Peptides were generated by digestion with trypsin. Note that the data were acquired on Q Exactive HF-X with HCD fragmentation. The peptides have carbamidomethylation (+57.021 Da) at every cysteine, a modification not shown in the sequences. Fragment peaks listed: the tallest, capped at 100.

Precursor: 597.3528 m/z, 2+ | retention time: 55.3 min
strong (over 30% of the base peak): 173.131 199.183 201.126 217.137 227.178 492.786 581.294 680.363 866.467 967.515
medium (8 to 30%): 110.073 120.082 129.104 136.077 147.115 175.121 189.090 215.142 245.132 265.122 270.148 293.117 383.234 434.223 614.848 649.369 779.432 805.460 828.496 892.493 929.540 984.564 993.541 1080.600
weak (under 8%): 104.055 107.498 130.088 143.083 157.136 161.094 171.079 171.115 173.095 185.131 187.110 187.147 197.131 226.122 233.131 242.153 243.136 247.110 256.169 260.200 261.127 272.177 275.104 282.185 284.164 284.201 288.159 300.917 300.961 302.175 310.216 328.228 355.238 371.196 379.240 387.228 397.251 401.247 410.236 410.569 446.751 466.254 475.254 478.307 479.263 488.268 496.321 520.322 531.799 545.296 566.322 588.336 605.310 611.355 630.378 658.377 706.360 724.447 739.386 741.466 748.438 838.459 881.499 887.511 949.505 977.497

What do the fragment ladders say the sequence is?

The 2+ precursor ion, m/z 597.3528, has neutral mass 1192.691 Da.

Series: y; read from: C-terminus; start: water plus a proton (19.018):
y1 175.121: +156.103 = R
y? 434.223: +259.102 = a gap, perhaps C(+57.02) + V, or M + Q
y? 581.294: +147.071 = F
y? 680.363: +99.069 = V
y? 779.432: +99.069 = V
y? 866.467: +87.035 = S
y? 967.515: +101.048 = T
y? 1080.600: +113.085 = L/I
Whole peptide (MH+) minus the last y ion: 113.10 = L/I

b series, read from the N-terminus, beginning at a proton (1.007):
b2 227.178: +226.171 = perhaps L/I + L/I
b3 328.228: +101.050 = T

What the steps support is LLTSVVF[259.102]R; they leave the rest open. Read L as L or I.

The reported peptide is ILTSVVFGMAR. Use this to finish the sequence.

259.102: GMA, 259.099 by calculation
Peptide mass: 1192.664 Da (calculated).

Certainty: 0.90
Fragment ions: 967.52 = y9 | 199.18 = a2 | 680.36 = y6 | 227.18 = b2 | 581.29 = y5 | 866.47 = y8 | 779.43 = y7 | 434.22 = y4 | 120.08 = immonium F | 270.15 = TSV-H2O internal | 215.14 = LT internal | 175.12 = y1 | 189.09 = TS internal | 1080.60 = y10 | 302.18 = LTS internal | 328.23 = b3 | 588.34 = precursor-H2O++ | 161.09 = TS-CO internal | 284.16 = LTS-H2O internal | 171.08 = TS-H2O internal | 531.80 = y10-H2O++ | 397.25 = b4-H2O | 496.32 = b5-H2O | 187.15 = LT-CO internal | 288.16 = TSV internal | 310.22 = b3-H2O | 401.25 = LTSV internal | 104.06 = immonium M | 949.51 = y9-H2O | 475.25 = y9-H2O++ | 387.23 = TSVV internal | 187.11 = SV internal | 197.13 = LT-H2O internal